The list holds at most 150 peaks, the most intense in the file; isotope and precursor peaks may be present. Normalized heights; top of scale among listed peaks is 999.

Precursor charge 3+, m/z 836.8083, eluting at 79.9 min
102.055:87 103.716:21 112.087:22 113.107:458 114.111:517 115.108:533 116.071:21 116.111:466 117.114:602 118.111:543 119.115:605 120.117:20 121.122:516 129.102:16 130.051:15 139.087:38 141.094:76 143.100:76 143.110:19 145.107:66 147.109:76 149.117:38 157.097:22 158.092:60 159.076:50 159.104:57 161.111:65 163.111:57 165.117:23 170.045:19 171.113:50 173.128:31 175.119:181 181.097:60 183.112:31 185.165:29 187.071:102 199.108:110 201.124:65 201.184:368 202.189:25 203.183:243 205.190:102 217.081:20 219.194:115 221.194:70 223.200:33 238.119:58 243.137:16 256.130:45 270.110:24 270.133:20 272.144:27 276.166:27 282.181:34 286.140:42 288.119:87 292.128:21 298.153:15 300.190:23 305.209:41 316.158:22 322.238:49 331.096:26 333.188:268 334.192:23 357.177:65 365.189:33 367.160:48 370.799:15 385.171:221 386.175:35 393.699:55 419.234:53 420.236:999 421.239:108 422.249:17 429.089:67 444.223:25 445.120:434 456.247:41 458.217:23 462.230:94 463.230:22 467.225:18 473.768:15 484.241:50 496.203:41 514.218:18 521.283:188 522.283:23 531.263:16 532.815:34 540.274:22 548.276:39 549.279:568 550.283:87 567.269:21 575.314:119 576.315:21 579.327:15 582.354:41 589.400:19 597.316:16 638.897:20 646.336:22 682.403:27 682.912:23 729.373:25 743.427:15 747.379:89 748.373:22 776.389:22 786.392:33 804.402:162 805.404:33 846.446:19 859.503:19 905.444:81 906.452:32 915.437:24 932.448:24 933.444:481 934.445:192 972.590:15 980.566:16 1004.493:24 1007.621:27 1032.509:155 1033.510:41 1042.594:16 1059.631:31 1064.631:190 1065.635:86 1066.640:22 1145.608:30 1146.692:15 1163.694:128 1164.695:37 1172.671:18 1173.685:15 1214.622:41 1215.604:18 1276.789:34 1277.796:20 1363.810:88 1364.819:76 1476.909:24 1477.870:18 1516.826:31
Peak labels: 175.119 = y1 | 276.166 = y2 | 333.188 = y3 | 462.230 = y4 | 575.314 = y5 | 1007.621 = y6 | 1064.631 = y7 | 532.815 = y7++ | 1163.694 = y8 | 582.354 = y8++ | 1276.789 = y9 | 638.897 = y9++ | 1363.810 = y10 | 682.403 = y10++ | 1476.909 = y11 | 980.566 = y16++ | 420.236 = b1 | 549.279 = b2 | 646.336 = b3 | 747.379 = b4 | 804.402 = b5 | 933.444 = b6 | 1032.509 = b7 | 1145.608 = b8 | 158.092 = y1-NH3 | 316.158 = y3-NH3 | 444.223 = y4-H2O | 1146.692 = y8-NH3 | 531.263 = b2-H2O | 729.373 = b4-H2O | 786.392 = b5-H2O | 915.437 = b6-H2O | 1214.622 = b9-H2O | 521.283 = a2 | 905.444 = a6 | 129.102 = int(VG-CO) | 157.097 = int(VG) | 159.076 = int(TG) | 171.113 = int(PT-CO) | 173.128 = int(LS-CO) | 181.097 = int(PT-H2O) | 183.112 = int(LS-H2O) | 187.071 = int(GE) | 199.108 = int(PT) | 201.124 = int(LS) | 238.119 = int(PTG-H2O) | 243.137 = int(LE) | 256.130 = int(PTG) | 270.110 = int(TGE-H2O) | 282.181 = int(VLS-H2O) | 286.140 = int(GEV) | 288.119 = int(TGE) | 300.190 = int(VLS) | 385.171 = int(EPTG) | 484.241 = int(PTGEV) | 589.400 = int(VGK[+304.2054]) | 597.316 = int(PTGEVL) | 102.055 = immonium E | 112.087 = immonium R-NH3 | 305.209 = cleaved tag | 113.107 = reporter | 114.111 = reporter | 115.108 = reporter | 116.111 = reporter | 117.114 = reporter | 118.111 = reporter | 119.115 = reporter | 120.117 = reporter | 121.122 = reporter | 334.192 = y3 iso1 | 386.175 = int(EPTG) iso1 | 421.239 = b1 iso1 | 422.249 = b1 iso2 | 463.230 = y4 iso1 | 522.283 = a2 iso1 | 550.283 = b2 iso1 | 576.315 = y5 iso1 | 682.912 = y10++ iso1 | 748.373 = b4 iso1 | 805.404 = b5 iso1 | 906.452 = a6 iso1 | 934.445 = b6 iso1 | 1033.510 = b7 iso1 | 1065.635 = y7 iso1 | 1066.640 = y7 iso2 | 1164.695 = y8 iso1 | 1277.796 = y9 iso1 | 1364.819 = y10 iso1
Peptide: [+304.2054]-DEPTGEVLSLVGK[+304.2054]LEGTR
Estimated confidence: 0.99
Modifications: an iTRAQ 8-plex tag on the N-terminus and an iTRAQ 8-plex tag on K13; Theoretical neutral mass: 2507.4056 Da; Mass error: -1.0 ppm; Share of listed intensity explained: 78%; Backbone bonds with an ion: 17 of 17; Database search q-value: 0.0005

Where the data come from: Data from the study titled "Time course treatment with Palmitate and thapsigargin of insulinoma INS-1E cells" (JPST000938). In terms of species, the sample is from Rattus rattus. Recorded for this sample: material: INS-1E insulinoma cells; strain: INS-1E. The enzyme used for digestion was trypsin. Spectra were acquired by HCD fragmentation; the instrument was LTQ Orbitrap Velos.